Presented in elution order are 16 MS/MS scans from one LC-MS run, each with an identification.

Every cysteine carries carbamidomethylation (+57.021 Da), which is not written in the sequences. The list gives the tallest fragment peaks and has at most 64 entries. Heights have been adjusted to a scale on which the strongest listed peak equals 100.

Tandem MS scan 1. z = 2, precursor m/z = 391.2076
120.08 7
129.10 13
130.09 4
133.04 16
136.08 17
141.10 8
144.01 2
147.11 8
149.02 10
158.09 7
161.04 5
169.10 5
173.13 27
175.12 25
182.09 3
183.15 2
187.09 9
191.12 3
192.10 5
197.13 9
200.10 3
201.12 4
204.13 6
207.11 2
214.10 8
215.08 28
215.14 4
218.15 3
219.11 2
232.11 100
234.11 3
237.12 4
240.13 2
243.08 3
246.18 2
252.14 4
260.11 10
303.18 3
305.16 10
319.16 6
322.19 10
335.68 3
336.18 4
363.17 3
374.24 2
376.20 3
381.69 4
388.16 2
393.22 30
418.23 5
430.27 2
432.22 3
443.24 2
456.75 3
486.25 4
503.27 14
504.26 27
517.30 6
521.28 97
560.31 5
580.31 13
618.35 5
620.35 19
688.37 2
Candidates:
#1 YTVVDGK, 90%
Bond coverage: 6 of 6 | Neutral mass: 780.401 Da
Explained peaks: 129.10 (y1-H2O) | 130.09 (y1-NH3) | 136.08 (imm. Y) | 147.11 (y1) | 204.13 (y2) | 237.12 (a2) | 319.16 (y3) | 418.23 (y4) | 517.30 (y5) | 618.35 (y6)

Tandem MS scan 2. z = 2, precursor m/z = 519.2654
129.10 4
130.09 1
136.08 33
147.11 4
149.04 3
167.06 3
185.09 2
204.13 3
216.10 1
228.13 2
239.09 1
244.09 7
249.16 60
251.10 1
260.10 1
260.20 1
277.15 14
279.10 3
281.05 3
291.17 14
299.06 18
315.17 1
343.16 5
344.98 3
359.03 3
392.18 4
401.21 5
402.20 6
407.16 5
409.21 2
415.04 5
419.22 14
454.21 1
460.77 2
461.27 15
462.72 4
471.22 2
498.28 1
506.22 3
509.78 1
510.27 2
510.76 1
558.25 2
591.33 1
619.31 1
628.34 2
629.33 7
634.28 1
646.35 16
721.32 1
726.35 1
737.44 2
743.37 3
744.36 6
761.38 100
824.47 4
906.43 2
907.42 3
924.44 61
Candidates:
#1 IYDQVQSGK, 99%
Bond coverage: 7 of 8 | Neutral mass: 1036.516 Da
Explained peaks: 129.10 (y1-H2O) | 130.09 (y1-NH3) | 136.08 (imm. Y) | 147.11 (y1) | 204.13 (y2) | 216.10 (int(QS)) | 228.13 (int(QV)) | 244.09 (int(DQ)) | 249.16 (a2) | 251.10 (int(YD-CO)) | 277.15 (b2) | 279.10 (int(YD)) | 291.17 (y3) | 315.17 (y6-NH3^2) | 343.16 (int(DQV)) | 392.18 (b3) | 401.21 (y4-H2O) | 402.20 (y4-NH3) | 407.16 (int(YDQ)) | 419.22 (y4) | 454.21 (y8-NH3^2) | 462.72 (y8^2) | 471.22 (int(DQVQ)) | 506.22 (int(YDQV)) | 510.76 (prec-NH3^2) | 619.31 (b5) | 628.34 (y6-H2O) | 629.33 (y6-NH3) | 646.35 (y6) | 743.37 (y7-H2O) | 744.36 (y7-NH3) | 761.38 (y7) | 906.43 (y8-H2O) | 907.42 (y8-NH3) | 924.44 (y8)

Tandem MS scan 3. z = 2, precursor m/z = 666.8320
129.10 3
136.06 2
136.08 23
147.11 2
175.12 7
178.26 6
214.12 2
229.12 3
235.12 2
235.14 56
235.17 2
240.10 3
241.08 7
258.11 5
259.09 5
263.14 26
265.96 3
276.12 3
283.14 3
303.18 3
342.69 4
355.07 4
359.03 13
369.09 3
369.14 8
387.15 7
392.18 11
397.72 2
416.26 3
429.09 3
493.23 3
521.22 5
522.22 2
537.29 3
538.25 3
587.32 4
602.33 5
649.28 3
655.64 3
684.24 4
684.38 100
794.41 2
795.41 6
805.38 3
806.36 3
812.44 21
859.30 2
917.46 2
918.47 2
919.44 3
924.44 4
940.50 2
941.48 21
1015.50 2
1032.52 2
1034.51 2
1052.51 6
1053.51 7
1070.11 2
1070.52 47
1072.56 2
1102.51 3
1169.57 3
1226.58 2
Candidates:
#1 YVEEQPGNLQR, 99%
Bond coverage: 8 of 10 | Neutral mass: 1331.649 Da
Explained peaks: 136.08 (imm. Y) | 175.12 (y1) | 229.12 (int(VE)) | 235.14 (a2) | 240.10 (int(EQ-H2O)) | 241.08 (int(EE-H2O)) | 258.11 (int(EQ)) | 259.09 (int(EE)) | 263.14 (b2) | 303.18 (y2) | 342.69 (y6^2) | 369.14 (int(EEQ-H2O)) | 387.15 (int(EEQ)) | 392.18 (b3) | 416.26 (y3) | 493.23 (a4) | 521.22 (b4) | 587.32 (y5) | 649.28 (b5) | 684.38 (y6) | 795.41 (y7-NH3) | 812.44 (y7) | 924.44 (y8-NH3) | 941.48 (y8) | 1052.51 (y9-H2O) | 1053.51 (y9-NH3) | 1070.52 (y9)

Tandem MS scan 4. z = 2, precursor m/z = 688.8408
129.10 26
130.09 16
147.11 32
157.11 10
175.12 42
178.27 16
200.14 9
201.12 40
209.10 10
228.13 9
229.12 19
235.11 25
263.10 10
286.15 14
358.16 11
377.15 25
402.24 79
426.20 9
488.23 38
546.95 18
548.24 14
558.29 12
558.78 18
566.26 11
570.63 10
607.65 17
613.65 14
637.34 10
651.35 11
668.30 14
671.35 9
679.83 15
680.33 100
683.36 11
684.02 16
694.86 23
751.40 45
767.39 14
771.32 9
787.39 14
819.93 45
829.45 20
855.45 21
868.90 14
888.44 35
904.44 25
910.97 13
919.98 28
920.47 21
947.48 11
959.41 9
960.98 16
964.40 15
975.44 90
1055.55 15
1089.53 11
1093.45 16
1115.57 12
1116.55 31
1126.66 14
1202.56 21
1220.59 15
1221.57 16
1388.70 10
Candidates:
#1 RMMEVAAADVQR, 90%
Bond coverage: 5 of 11 | Neutral mass: 1375.667 Da
Explained peaks: 157.11 (y1-H2O) | 175.12 (y1) | 286.15 (y2-NH3) | 402.24 (y3) | 548.24 (b4) | 679.83 (prec-H2O^2) | 680.33 (prec-NH3^2) | 829.45 (y8) | 975.44 (b9) | 1089.53 (y10) | 1202.56 (b11) | 1220.59 (y11)

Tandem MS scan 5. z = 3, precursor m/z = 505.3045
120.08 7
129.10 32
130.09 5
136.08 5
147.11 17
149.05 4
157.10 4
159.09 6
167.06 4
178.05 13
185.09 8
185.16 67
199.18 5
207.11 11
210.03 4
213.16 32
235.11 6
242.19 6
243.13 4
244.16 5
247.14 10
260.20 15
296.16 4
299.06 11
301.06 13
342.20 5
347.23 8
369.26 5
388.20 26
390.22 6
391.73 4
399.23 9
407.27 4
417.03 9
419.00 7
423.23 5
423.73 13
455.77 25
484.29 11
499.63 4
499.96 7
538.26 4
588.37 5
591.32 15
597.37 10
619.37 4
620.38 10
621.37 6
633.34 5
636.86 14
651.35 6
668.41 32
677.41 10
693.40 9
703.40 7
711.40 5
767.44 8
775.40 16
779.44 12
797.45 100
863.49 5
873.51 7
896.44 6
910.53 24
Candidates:
#1 KLAAEKGIDLTQVK, 90%
Bond coverage: 6 of 13 | Neutral mass: 1512.892 Da
Explained peaks: 129.10 (y1-H2O) | 130.09 (y1-NH3) | 147.11 (y1) | 242.19 (b2) | 499.63 (prec-NH3^3) | 499.96 (prec-NH3^3 M+1) | 588.37 (y5) | 636.86 (y12^2) | 693.40 (y13^2) | 703.40 (y6) | 873.51 (y8)
Another precursor seems to contribute: VLEALHSIK (2+, m/z 505.30): 213.16 (b2) | 260.20 (y2) | 342.20 (b3) | 347.23 (y3) | 484.29 (y4) | 597.37 (y5) | 668.41 (y6) | 797.45 (y7) | 910.53 (y8)

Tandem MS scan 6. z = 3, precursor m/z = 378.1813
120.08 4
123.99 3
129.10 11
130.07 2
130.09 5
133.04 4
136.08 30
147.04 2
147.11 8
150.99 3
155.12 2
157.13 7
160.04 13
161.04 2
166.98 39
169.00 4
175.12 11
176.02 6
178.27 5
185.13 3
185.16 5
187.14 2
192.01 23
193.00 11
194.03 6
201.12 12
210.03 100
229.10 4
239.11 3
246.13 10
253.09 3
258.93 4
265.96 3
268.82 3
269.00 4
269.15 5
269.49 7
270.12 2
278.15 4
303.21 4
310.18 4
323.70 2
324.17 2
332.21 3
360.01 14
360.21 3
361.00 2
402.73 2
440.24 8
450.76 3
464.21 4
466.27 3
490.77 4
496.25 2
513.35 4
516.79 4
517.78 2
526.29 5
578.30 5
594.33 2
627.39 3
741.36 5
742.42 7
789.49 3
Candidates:
#1 YDLYGKDMK, 90%
Bond coverage: 4 of 8 | Neutral mass: 1131.522 Da
Explained peaks: 129.10 (y1-H2O) | 130.09 (y1-NH3) | 136.08 (imm. Y) | 147.11 (y1) | 278.15 (y2) | 578.30 (y5) | 741.36 (y6)

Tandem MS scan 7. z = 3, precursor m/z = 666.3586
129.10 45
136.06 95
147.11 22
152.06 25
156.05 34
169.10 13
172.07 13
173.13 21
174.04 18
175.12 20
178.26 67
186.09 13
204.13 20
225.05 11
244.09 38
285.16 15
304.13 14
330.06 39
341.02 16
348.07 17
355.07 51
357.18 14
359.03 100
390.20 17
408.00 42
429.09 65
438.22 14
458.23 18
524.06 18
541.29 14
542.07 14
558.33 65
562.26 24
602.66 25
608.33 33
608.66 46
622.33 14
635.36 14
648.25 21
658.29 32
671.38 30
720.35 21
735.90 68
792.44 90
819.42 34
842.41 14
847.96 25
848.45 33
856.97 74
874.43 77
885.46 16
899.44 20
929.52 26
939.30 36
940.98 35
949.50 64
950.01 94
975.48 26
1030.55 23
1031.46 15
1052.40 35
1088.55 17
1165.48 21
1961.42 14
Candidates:
#1 VGQEIEVRPGIVSKDGEGK, 99%
Bond coverage: 10 of 18 | Neutral mass: 1996.054 Da
Explained peaks: 129.10 (a2) | 147.11 (y1) | 204.13 (y2) | 244.09 (int(GEG)) | 285.16 (b3) | 390.20 (y4) | 671.38 (y13^2) | 720.35 (y7) | 735.90 (y14^2) | 792.44 (y15^2) | 819.42 (y8) | 847.96 (y16-H2O^2) | 848.45 (y16-NH3^2) | 856.97 (y16^2) | 940.98 (y18-NH3^2) | 949.50 (y18^2)

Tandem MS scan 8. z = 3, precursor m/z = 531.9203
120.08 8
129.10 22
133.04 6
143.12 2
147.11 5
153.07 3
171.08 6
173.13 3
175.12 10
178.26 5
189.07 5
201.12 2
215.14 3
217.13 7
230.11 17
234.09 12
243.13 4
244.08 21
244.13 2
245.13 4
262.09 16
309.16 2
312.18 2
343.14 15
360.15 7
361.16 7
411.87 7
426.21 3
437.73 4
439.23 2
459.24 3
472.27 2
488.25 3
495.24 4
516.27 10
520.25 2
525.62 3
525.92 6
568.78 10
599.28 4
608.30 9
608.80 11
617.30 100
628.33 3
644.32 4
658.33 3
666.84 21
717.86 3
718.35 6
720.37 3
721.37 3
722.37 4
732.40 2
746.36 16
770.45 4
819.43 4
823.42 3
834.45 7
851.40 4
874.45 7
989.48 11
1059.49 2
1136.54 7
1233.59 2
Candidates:
#1 CTVPFDKETGFHR, 99%
Bond coverage: 11 of 12 | Neutral mass: 1592.739 Da
Explained peaks: 120.08 (imm. F) | 133.04 (a1) | 173.13 (int(TV-CO)) | 175.12 (y1) | 201.12 (int(TV)) | 217.13 (int(PF-CO)) | 234.09 (a2) | 244.08 (b2-H2O) | 245.13 (int(PF)) | 262.09 (b2) | 309.16 (y5^2) | 312.18 (y2) | 343.14 (b3-H2O) | 360.15 (int(PFD)) | 361.16 (b3) | 411.87 (y10^3) | 437.73 (y7^2) | 459.24 (y3) | 488.25 (int(PFDK)) | 495.24 (y8^2) | 516.27 (y4) | 525.92 (prec-H2O^3) | 568.78 (y9^2) | 608.30 (y10-H2O^2) | 608.80 (y10-NH3^2) | 617.30 (y5) | 658.33 (y11-NH3^2) | 666.84 (y11^2) | 746.36 (y6) | 874.45 (y7) | 989.48 (y8) | 1136.54 (y9) | 1233.59 (y10)

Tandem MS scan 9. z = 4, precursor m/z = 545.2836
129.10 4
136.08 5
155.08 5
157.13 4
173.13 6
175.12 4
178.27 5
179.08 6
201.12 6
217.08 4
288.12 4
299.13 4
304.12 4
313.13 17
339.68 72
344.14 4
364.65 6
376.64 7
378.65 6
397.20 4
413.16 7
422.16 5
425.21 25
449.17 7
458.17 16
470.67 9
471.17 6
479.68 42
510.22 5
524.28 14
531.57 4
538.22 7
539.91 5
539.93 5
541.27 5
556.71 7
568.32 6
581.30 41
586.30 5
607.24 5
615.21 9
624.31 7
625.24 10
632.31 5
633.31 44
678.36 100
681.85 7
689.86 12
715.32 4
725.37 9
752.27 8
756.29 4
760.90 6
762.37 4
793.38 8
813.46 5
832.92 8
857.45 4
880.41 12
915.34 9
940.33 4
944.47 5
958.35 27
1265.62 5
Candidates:
#1 LSEALGSAALPSHSSAISQHSK, 90%
Bond coverage: 10 of 21 | Neutral mass: 2177.105 Da
Explained peaks: 129.10 (y1-H2O) | 173.13 (a2) | 201.12 (b2) | 541.27 (y10^2) | 586.30 (y5) | 624.31 (y12-H2O^2) | 633.31 (y12^2) | 689.86 (y13^2) | 725.37 (y14^2) | 760.90 (y15^2) | 832.92 (y17^2) | 857.45 (y8) | 944.47 (y9) | 1265.62 (y12)

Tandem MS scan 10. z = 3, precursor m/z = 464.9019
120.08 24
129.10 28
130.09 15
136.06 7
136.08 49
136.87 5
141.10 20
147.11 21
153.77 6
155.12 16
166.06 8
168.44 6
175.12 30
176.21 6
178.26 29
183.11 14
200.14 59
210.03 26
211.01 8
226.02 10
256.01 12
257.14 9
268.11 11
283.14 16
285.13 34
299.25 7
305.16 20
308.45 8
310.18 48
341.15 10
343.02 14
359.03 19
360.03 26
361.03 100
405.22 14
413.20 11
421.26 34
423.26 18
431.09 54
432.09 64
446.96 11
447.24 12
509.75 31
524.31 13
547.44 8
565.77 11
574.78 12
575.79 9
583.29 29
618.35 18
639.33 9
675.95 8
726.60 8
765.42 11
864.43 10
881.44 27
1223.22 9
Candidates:
#1 NIFHQNDTIYK, 99%
Bond coverage: 8 of 10 | Neutral mass: 1391.684 Da
Explained peaks: 120.08 (imm. F) | 129.10 (y1-H2O) | 130.09 (y1-NH3) | 136.08 (imm. Y) | 147.11 (y1) | 200.14 (a2) | 310.18 (y2) | 423.26 (y3) | 509.75 (y8^2) | 524.31 (y4) | 574.78 (y9-NH3^2) | 583.29 (y9^2) | 639.33 (y5) | 881.44 (y7)

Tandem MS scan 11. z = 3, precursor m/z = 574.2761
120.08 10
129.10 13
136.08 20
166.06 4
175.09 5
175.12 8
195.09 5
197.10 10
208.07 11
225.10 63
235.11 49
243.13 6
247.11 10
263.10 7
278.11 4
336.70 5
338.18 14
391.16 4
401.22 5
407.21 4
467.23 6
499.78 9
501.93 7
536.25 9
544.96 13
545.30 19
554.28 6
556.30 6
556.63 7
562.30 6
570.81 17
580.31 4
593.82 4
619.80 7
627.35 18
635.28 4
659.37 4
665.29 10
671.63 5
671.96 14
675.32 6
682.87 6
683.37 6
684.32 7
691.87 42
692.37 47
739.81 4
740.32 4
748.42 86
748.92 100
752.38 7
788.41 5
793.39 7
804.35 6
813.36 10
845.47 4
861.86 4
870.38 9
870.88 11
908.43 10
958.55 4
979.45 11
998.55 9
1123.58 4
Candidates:
#1 CGPGYSTPLEAMKGPR, 90%
Bond coverage: 6 of 15 | Neutral mass: 1719.806 Da
Explained peaks: 136.08 (imm. Y) | 175.12 (y1) | 499.78 (y9^2) | 501.93 (y14^3) | 593.82 (y11^2) | 659.37 (y6) | 752.38 (y14^2) | 788.41 (y7) | 998.55 (y9)

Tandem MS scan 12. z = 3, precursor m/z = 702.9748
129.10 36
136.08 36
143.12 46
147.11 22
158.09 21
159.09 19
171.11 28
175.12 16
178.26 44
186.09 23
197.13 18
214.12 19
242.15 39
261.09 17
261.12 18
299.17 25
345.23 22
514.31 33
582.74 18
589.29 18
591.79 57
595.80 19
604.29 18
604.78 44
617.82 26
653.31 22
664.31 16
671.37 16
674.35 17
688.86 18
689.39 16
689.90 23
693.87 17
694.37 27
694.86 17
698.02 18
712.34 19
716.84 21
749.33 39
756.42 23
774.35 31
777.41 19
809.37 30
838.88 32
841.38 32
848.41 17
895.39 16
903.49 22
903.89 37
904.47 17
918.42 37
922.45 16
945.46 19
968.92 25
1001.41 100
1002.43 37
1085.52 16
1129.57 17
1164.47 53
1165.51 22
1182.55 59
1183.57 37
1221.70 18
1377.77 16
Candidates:
#1 GIMEEDSYPYIGKDSSCR, 99%
Bond coverage: 9 of 17 | Neutral mass: 2105.903 Da
Explained peaks: 136.08 (imm. Y) | 143.12 (a2) | 158.09 (y1-NH3) | 171.11 (b2) | 175.12 (y1) | 591.79 (y10^2) | 664.31 (y11-H2O^2) | 716.84 (y12^2) | 774.35 (y13^2) | 809.37 (y7) | 838.88 (y14^2) | 922.45 (y8) | 968.92 (y16^2) | 1085.52 (y9) | 1182.55 (y10)

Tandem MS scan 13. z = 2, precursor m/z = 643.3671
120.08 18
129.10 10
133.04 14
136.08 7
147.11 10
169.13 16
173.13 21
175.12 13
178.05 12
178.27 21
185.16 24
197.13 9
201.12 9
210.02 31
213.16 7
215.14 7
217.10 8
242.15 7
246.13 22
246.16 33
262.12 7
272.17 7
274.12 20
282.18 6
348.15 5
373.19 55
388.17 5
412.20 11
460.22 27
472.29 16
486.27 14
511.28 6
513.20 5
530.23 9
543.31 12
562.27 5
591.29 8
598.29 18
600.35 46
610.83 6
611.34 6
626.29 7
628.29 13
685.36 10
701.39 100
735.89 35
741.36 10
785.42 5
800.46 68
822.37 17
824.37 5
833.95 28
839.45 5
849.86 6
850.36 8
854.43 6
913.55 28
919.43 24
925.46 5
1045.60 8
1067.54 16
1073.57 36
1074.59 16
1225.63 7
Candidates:
#1 LVCLVTGAPSIR, 99%
Bond coverage: 7 of 11 | Neutral mass: 1284.720 Da
Explained peaks: 133.04 (imm. C(cam)) | 175.12 (y1) | 185.16 (a2) | 213.16 (b2) | 373.19 (b3) | 472.29 (y4) | 486.27 (b4) | 600.35 (y6) | 701.39 (y7) | 800.46 (y8) | 913.55 (y9) | 1073.57 (y10)

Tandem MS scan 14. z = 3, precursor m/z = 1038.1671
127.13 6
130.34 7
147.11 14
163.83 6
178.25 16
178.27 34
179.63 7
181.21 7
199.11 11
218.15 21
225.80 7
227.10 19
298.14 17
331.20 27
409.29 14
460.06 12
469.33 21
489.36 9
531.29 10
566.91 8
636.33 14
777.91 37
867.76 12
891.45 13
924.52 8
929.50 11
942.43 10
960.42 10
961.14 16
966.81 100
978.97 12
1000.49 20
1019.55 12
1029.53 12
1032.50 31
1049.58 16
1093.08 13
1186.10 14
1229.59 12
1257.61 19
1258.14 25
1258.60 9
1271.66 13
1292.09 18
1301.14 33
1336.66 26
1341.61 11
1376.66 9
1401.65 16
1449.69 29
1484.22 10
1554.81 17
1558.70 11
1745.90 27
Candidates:
#1 (ac)-ATPEASGSGEKVEGSEPSVTYYRLEEVAK, 90%
Bond coverage: 10 of 28 | Neutral mass: 3111.479 Da
Explained peaks: 147.11 (y1) | 218.15 (y2) | 298.14 (int(PEA)) | 636.33 (y10^2) | 777.91 (y13^2) | 966.81 (y27^3) | 978.97 (y17^2) | 1000.49 (y28^3) | 1032.50 (prec-NH3^3) | 1257.61 (y23^2) | 1271.66 (y10) | 1301.14 (y24^2) | 1336.66 (y25^2) | 1449.69 (y27^2) | 1554.81 (y13) | 1558.70 (b16)

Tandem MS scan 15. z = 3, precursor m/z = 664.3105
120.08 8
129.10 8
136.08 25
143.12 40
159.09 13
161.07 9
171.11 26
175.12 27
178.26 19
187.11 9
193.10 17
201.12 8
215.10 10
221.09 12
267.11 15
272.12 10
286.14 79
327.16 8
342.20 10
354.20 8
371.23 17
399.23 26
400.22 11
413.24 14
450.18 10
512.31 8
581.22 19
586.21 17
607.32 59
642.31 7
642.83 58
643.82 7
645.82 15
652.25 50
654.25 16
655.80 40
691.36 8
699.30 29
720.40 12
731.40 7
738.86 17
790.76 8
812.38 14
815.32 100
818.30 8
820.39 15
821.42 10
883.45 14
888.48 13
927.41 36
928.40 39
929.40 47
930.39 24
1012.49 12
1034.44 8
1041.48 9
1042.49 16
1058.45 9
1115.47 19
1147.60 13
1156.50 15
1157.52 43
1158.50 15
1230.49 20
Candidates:
#1 GYMYWTDWGTNAKIER, 90%
Bond coverage: 6 of 15 | Neutral mass: 1989.910 Da
Explained peaks: 136.08 (imm. Y) | 159.09 (imm. W) | 175.12 (y1) | 193.10 (a2) | 221.09 (b2) | 399.23 (y3-H2O) | 400.22 (y3-NH3) | 645.82 (y11^2) | 738.86 (y12^2) | 820.39 (y13^2) | 888.48 (y8)

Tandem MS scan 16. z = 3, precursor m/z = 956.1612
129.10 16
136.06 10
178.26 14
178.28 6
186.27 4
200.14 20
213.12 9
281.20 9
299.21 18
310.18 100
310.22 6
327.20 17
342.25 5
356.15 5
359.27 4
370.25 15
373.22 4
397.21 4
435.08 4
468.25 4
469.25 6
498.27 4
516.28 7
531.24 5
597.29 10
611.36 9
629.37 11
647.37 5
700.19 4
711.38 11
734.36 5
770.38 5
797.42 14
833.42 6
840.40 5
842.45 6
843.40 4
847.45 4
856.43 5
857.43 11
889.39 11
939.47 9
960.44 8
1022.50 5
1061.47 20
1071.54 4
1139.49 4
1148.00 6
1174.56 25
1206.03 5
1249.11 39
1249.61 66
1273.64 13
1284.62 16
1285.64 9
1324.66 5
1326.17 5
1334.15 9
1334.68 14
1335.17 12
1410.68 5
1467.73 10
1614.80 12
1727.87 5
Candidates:
#1 AKVAPEEVSEVIFGHVLTAGCGQNPTR, 90%
Bond coverage: 14 of 26 | Neutral mass: 2865.462 Da
Explained peaks: 200.14 (b2) | 281.20 (b3-H2O) | 299.21 (b3) | 342.25 (a4) | 356.15 (int(PEE)) | 370.25 (b4) | 373.22 (y3) | 397.21 (int(VAPE)) | 469.25 (y4-H2O) | 531.24 (y10^2) | 734.36 (y14^2) | 797.42 (b15^2) | 889.39 (y8) | 960.44 (y9) | 1022.50 (b10-H2O) | 1061.47 (y10) | 1071.54 (y20^2) | 1174.56 (y11) | 1249.11 (y23^2) | 1249.61 (y23^2 M+1) | 1273.64 (y12) | 1284.62 (y24^2) | 1334.15 (y25^2) | 1410.68 (y13) | 1467.73 (y14) | 1614.80 (y15) | 1727.87 (y16)

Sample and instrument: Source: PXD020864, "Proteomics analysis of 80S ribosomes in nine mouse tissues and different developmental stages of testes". Species: Mus musculus. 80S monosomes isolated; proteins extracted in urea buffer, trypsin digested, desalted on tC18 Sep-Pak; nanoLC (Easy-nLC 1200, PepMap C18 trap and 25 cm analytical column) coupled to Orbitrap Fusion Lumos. Experimental condition: material: kidney; time: adult; extract: 80S ribosome (monosome) proteins. The proteins were cleaved with trypsin. Spectra were recorded on Orbitrap Fusion Lumos using HCD fragmentation.